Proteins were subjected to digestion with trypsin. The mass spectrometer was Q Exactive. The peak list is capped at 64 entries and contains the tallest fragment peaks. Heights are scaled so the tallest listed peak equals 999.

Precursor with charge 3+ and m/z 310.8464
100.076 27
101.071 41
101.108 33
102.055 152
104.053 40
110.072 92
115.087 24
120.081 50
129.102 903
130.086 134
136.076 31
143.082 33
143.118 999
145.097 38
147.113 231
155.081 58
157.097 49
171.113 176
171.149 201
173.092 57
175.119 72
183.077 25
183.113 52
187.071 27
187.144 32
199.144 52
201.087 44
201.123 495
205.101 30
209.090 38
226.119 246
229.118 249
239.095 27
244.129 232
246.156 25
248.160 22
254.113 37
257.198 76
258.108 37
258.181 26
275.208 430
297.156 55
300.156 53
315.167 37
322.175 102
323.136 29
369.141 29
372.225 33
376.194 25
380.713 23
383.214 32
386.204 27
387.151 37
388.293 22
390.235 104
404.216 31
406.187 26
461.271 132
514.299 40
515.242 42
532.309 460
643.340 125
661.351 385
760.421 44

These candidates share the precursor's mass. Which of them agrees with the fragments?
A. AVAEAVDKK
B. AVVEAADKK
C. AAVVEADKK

B
The counts of b and y ions that match are 6 for A, 9 for B and 5 for C.

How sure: 99%
Fragment annotation:
m/z 147.11: y1
m/z 275.21: y2
m/z 390.24: y3
m/z 461.27: y4
m/z 532.31: y5
m/z 661.35: y6
m/z 760.42: y7
m/z 380.71: y7++
m/z 171.11: b2
m/z 129.10: y1-H2O
m/z 130.09: y1-NH3
m/z 257.20: y2-H2O
m/z 258.18: y2-NH3
m/z 372.23: y3-H2O
m/z 514.30: y5-H2O
m/z 643.34: y6-H2O
m/z 322.18: y6-H2O++
m/z 143.12: a2
m/z 115.09: internal AA-CO
m/z 143.08: internal AA
m/z 171.15: internal VV-CO
m/z 173.09: internal EA-CO
m/z 183.08: internal EA-H2O
m/z 187.07: internal AD
m/z 199.14: internal VV
m/z 201.09: internal EA
m/z 201.12: internal VE-CO
m/z 229.12: internal VE
m/z 244.13: internal DK
m/z 258.11: internal AAD
m/z 300.16: internal VEA
m/z 315.17: internal ADK
m/z 386.20: internal AADK
m/z 387.15: internal EAAD
m/z 101.11: K immonium
m/z 102.06: E immonium